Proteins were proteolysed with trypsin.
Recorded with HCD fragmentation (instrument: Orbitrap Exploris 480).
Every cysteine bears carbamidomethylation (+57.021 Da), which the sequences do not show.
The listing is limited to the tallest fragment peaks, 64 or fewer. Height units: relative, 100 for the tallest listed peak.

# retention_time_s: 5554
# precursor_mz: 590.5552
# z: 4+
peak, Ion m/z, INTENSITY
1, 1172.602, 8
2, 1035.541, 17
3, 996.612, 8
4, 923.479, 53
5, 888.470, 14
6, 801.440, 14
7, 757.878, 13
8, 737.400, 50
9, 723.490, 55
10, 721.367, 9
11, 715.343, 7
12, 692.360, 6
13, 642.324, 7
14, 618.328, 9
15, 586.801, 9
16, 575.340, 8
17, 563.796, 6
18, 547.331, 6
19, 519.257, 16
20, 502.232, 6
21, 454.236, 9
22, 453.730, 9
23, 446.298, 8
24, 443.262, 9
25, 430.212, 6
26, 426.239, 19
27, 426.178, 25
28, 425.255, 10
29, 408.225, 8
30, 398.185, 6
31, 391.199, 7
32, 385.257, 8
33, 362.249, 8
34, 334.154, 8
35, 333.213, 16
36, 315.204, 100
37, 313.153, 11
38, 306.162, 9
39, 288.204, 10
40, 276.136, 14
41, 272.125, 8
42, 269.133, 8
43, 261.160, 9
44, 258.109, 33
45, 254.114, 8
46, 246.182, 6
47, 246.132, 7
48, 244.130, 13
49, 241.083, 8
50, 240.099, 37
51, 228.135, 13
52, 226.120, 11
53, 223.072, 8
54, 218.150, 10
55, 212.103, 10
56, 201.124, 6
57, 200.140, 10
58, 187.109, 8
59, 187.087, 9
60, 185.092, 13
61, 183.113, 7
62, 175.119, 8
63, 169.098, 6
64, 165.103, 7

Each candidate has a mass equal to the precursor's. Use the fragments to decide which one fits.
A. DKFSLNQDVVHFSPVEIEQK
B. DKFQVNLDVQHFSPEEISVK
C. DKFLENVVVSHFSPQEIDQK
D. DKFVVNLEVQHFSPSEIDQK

B; DKFQVNLDVQHFSPEEISVK.

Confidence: 99%
Ion assignments: y2 246.18, y3 333.21, y4 446.30, y5 575.34, y7 801.44, y8 888.47, y9 1035.54, y10 1172.60, y10²⁺ 586.80, y13²⁺ 757.88, b2 244.13, b3 391.20, b4 519.26, b5 618.33, y3-H2O 315.20, y11-NH3²⁺ 642.32, b2-H2O 226.12, b4-NH3 502.23, b6-NH3 715.34